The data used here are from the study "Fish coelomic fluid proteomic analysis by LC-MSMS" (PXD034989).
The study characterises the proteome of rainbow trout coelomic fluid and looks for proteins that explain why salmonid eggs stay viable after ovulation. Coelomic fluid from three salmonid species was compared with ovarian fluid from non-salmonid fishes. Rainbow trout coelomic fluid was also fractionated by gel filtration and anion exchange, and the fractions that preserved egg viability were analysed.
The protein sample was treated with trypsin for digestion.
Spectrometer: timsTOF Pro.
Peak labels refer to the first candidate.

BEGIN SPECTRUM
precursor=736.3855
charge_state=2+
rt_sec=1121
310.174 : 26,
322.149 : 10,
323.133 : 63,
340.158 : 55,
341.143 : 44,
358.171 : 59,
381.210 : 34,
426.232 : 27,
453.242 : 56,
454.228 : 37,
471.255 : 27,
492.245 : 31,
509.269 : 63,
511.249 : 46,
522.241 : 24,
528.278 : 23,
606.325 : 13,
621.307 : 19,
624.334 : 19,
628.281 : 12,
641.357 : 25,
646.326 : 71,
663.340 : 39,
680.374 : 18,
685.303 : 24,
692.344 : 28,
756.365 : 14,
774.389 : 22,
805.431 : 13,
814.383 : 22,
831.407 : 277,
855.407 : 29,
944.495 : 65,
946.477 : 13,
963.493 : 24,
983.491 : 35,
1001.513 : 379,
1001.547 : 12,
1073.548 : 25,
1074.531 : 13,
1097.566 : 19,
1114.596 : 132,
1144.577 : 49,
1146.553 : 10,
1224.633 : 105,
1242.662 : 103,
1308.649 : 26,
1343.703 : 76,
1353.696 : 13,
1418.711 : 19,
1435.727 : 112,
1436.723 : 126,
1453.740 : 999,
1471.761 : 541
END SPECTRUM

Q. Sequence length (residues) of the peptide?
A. Residue count: 13.

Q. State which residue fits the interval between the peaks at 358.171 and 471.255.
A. Subtraction gives 113.084, which matches the residue mass of leucine or isoleucine (L/I) (113.084).

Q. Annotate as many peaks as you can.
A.
310.174	y(2)
381.210	y(3)
509.269	y(4)
646.326	y(5)
774.389	y(6)
831.407	y(7)
944.495	y(8)
1001.513	y(9)
1114.596	y(10)
1242.662	y(11)
1343.703	y(12)
358.171	b(3)
471.255	b(4)
528.278	b(5)
641.357	b(6)
963.493	b(9)
663.340	b(12)^2
492.245	y(4)-NH3
814.383	y(7)-NH3
1097.566	y(10)-NH3
340.158	b(3)-H2O
341.143	b(3)-NH3
453.242	b(4)-H2O
454.228	b(4)-NH3
511.249	b(5)-NH3
624.334	b(6)-NH3
680.374	b(7)-H2O
946.477	b(9)-NH3
1073.548	b(10)-H2O
1074.531	b(10)-NH3
1144.577	b(11)-H2O
1308.649	b(12)-NH3
1471.761	prec

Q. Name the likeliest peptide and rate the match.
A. QTQIGIGQHQAYK
Conf.: 99%
Not ruled out: none found

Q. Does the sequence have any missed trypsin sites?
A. There are none.

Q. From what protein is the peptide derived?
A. Ig-like domain-containing protein (A0A8C1J445, Cyprinus carpio), residues 78 to 90 (other genes whose proteins hold it: 2).

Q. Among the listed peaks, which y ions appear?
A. y2, y3, y4, y5, y6, y7, y8, y9, y10, y11 and y12.